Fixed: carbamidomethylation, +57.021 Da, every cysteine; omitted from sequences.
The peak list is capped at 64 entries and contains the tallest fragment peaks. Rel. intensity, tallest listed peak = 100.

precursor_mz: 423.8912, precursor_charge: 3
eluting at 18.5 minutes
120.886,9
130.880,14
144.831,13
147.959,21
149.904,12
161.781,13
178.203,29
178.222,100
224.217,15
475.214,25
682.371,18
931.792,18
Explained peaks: 682.371 is y5, 475.214 is b4
Possible sequences:
  RTGCIGAK[+114.0429]HR 0.60
Precursor neutral mass: 1268.652 Da

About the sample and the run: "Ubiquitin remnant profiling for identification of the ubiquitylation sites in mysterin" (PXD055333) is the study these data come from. This one is from Homo sapiens. Experimental condition: strain: HEK293T; material: cells; extract: K-ε-GG ubiquitin remnant peptide enrichment. Proteins were subjected to digestion with trypsin. Acquisition: HCD on Orbitrap Fusion Lumos.